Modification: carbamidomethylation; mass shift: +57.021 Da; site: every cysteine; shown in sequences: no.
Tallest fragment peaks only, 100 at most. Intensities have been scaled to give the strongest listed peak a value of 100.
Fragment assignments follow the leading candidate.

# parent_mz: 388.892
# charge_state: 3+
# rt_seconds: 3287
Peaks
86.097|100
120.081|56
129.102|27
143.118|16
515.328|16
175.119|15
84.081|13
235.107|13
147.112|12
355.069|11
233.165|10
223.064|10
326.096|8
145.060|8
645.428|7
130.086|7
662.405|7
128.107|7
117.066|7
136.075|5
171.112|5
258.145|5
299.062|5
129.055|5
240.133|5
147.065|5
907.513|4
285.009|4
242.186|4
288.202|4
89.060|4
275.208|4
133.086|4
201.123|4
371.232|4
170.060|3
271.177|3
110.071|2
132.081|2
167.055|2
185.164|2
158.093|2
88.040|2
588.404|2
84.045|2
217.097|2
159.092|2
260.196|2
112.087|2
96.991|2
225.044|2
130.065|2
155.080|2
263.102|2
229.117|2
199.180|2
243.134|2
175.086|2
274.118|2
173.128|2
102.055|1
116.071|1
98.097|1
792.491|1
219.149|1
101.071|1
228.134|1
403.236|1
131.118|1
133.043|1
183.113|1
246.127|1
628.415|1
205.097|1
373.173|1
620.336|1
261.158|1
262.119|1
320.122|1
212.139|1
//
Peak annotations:
  84.081 imm K-NH3
  86.097 imm L/I
  88.040 imm D
  117.066 a2+
  120.081 imm F
  129.102 y1-H2O+
  130.086 y1-NH3+
  143.118 internal GI-CO
  145.060 b2+
  147.112 y1+
  171.112 internal GI
  173.128 internal SL-CO
  183.113 internal SL-H2O
  201.123 internal SL
  205.097 internal FG
  229.117 internal ID
  235.107 internal DF-CO
  240.133 b3-H2O+
  242.186 internal LK
  258.145 b3+
  263.102 internal DF
  275.208 y2+
  320.122 internal DFG
  373.173 b4+
  588.404 y5+
  628.415 y6-NH3+
  645.428 y6+
  792.491 y7+
  907.513 y8+
Best hit: SGIDFGSLLKK
Confidence: almost certain, 99%
Mods: none | Calculated monoisotopic mass: 1163.6550 Da | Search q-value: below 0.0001 | Neutral mass: 1163.654 Da | Order taken from the database: S1-G2, S7-L9

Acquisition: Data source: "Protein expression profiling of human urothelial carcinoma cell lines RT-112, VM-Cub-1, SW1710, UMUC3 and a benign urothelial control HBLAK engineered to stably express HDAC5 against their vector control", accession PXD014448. Species: Homo sapiens. Conditions of this sample: strain: SW1710; material: cultured cells; genotype: HDAC5 overexpression (lentiviral); health: urothelial carcinoma; medium: DMEM GlutaMAX with 10% fetal calf serum. Peptides were generated by digestion with trypsin. Mass spectrometer Q Exactive, fragmentation HCD.